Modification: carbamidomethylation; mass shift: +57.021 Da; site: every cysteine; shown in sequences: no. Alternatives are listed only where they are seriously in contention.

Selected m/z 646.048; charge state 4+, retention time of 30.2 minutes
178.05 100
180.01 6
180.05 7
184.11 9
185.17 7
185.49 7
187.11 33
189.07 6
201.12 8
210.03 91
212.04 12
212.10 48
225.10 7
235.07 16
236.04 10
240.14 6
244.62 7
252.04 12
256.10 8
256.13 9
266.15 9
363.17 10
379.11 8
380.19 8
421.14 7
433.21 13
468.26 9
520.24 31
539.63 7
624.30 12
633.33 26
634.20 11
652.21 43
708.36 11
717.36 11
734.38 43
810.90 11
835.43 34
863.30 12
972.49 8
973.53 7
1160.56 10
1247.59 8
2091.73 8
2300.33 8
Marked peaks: {"y5": 433.21, "y6": 520.24, "y7": 633.33, "y8": 734.38, "y9": 835.43, "y10": 972.49, "y12": 1160.56, "y13": 1247.59, "y13^2+": 624.30, "y15^2+": 717.36, "b2": 235.07, "b4": 421.14, "b6": 652.21, "b8": 863.30, "y15-H2O^2+": 708.36, "b6-H2O": 634.20}
Best match: M(+15.99)SGECAPNVSVSVSTSHTTISGGGSR (0.99)
PTMs: oxidation on M1 | Bond coverage: 13 of 25 | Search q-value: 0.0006 | Source protein: Keratin, type II cytoskeletal 1 (KRT1, P04264) | Protein positions: 493-518 | Species: Homo sapiens | Order not fixed by the main ion series: M1-S2, G3-E4, C5-A6, P7-N8, V9-V11, S12-V13, T15-S16, G22-R26

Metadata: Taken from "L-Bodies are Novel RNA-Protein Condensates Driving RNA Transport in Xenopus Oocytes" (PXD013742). The sample material stems from Xenopus laevis. Sample details: material: oocyte lysate, cross-linked, size-exclusion void-volume fractions; time: stage II oocyte. The digest was prepared with trypsin. The instrument used was Q Exactive.